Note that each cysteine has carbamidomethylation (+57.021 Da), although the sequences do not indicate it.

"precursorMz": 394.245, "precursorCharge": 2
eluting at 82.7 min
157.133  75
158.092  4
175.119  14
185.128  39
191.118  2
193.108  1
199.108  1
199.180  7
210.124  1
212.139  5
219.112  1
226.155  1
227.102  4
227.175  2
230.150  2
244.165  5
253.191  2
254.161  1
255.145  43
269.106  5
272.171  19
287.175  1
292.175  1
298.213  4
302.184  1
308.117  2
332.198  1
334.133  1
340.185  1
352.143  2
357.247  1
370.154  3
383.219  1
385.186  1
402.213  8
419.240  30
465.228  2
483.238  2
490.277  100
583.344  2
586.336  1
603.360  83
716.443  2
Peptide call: ALIAFPR
Certainty: 99%
Modifications: none
Matched intensity: 90%
Backbone bonds with an ion: 6 of 6
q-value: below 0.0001
Source protein: Isobutyryl-CoA dehydrogenase (SPO0693, Q5LVK7)
Residues: 459-465
Taxon: Ruegeria pomeroyi
Order not shown by the fragments: none
Fragment assignments: {"a2": 157.133, "y1-17": 158.092, "y1": 175.119, "b2": 185.128, "AF-28 internal": 191.118, "LI-28 internal": 199.180, "AF internal": 219.112, "LI internal": 227.175, "y2-18": 254.161, "y2-17": 255.145, "y2": 272.171, "b3": 298.213, "y5^2+": 302.184, "IAF internal": 332.198, "y3-17": 402.213, "y3": 419.240, "y4": 490.277, "y5-17": 586.336, "y5": 603.360, "y6": 716.443}

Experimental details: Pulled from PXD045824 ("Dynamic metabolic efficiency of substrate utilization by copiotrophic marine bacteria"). Organisms in this study: Alteromonas macleodii and Ruegeria pomeroyi DSS-3. Conditions of this sample: strain: DSS-3; material: cells; medium: glucose + acetate. Protein cleavage by trypsin. The instrument was Orbitrap Fusion.